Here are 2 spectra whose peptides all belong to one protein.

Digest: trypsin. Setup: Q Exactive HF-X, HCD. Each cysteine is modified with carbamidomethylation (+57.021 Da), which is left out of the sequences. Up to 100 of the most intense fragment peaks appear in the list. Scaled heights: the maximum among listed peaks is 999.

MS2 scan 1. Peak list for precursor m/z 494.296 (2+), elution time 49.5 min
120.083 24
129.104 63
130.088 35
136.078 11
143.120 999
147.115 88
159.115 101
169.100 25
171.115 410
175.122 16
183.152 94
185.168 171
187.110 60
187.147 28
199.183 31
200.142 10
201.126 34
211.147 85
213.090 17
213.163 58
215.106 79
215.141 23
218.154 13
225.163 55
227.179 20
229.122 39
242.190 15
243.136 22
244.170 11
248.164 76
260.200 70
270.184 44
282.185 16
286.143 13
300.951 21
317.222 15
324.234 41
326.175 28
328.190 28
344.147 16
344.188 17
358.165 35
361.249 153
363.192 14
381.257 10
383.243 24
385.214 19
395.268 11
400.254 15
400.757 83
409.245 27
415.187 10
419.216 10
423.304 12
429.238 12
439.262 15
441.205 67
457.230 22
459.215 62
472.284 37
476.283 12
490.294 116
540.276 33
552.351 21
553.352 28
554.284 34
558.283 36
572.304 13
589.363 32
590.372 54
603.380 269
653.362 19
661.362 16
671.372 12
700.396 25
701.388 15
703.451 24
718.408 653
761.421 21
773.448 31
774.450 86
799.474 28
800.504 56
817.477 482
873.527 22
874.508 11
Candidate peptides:
* GLVDIETLK [99%]
Matched peaks: a2 (143.12), y6 (718.41), y7 (817.48), b2 (171.12), y5 (603.38), int LV-CO (185.17), y3 (361.25), y4 (490.29), y1 (147.12), int VD (215.11), y2 (260.20), y1-H2O (129.10), int DIET (459.22), int VD-CO (187.11), int LV (213.16), b3 (270.18), int DI (229.12), y4-H2O (472.28), y1-NH3 (130.09), int DIE (358.17), int DI-CO (201.13), int TL-CO (187.15), int IET-H2O (326.18), y7-H2O (799.47), int LVD (328.19), y7^2 (409.25), y6-H2O (700.40), int TL (215.14), int IE (243.14), b4 (385.21), int IET (344.19), a3 (242.19)

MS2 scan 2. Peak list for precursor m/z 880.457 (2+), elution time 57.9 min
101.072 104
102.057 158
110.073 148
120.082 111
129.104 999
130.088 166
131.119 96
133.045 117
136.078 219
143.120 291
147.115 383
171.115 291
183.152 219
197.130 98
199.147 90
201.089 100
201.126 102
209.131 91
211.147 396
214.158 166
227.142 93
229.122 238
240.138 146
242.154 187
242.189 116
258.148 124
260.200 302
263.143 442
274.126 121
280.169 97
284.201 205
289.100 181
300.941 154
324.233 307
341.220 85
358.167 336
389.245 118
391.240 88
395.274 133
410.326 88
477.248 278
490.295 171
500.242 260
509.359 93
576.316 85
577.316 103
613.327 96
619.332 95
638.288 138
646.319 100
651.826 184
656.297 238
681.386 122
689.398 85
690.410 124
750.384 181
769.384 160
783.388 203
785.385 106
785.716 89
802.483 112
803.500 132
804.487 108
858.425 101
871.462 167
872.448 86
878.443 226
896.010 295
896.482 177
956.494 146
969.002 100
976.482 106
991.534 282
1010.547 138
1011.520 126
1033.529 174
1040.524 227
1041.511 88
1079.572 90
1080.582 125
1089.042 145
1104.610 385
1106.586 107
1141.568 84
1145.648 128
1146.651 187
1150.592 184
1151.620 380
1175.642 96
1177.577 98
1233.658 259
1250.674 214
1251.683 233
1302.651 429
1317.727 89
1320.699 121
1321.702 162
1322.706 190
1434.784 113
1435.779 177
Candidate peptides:
* [Gln->pyro-Glu]-QSAEKELLQMETELK [99%]
Matched peaks: y1-H2O (129.10), y9 (1104.61), y1 (147.12), y2 (260.20), y8 (991.53), y10 (1233.66), b6 (656.30), y7 (878.44), y6 (750.38), y4 (490.30), y1-NH3 (130.09), b7 (769.38), Imm-E (102.06), b6-H2O (638.29), y11^2 (681.39), y3 (389.25), y2-H2O (242.19), Imm-Q (101.07), y5 (619.33), b10 (1141.57)

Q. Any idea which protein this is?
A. Toxic anion resistance protein (yaaN, A0A1D2LUV1, Brochothrix thermosphacta).

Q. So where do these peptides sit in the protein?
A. GLVDIETLK (335-343), QSAEKELLQMETELK (368-382).

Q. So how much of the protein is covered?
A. Together they cover 24 out of 389 residues (6%).